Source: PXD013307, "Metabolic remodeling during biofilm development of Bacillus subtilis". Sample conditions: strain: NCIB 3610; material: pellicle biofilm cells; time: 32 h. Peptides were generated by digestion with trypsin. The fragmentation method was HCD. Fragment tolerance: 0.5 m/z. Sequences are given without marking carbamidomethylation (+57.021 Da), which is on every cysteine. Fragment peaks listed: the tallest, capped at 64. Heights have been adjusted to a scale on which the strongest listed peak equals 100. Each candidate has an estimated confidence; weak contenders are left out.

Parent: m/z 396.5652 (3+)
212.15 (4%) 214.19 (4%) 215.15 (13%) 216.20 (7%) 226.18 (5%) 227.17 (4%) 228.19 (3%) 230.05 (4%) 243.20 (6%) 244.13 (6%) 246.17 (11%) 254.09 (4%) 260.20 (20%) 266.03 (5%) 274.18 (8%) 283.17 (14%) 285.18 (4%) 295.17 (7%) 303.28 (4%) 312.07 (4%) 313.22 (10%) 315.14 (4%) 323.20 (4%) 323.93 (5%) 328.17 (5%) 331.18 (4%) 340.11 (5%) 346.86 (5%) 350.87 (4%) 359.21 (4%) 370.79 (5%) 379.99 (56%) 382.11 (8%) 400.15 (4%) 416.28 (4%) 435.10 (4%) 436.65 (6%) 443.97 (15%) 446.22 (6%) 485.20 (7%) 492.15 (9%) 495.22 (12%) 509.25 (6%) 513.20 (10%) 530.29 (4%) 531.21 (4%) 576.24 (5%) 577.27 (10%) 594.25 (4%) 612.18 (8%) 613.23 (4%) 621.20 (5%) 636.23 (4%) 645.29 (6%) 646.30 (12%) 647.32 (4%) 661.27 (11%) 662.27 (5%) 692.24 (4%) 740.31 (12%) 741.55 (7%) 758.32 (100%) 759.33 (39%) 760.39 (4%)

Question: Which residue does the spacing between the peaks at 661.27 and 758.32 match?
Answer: The peaks are 97.05 apart, matching proline (P) with residue mass 97.05.

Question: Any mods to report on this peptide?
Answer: No, none to report.

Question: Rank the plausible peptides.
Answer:
* GLMKPGGTSIVK [confident]

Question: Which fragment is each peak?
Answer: 246.17 y2, 274.18 y5²⁺ or a3, 359.21 y3, 379.99 y8²⁺, 443.97 y9²⁺, 446.22 y4, 661.27 y7, 662.27 y7+i, 740.31 y8-H2O, 758.32 y8, 759.33 y8+i

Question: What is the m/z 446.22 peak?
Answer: It is y4 at m/z 446.22: the last 4 residues (SIVK), charge 1+.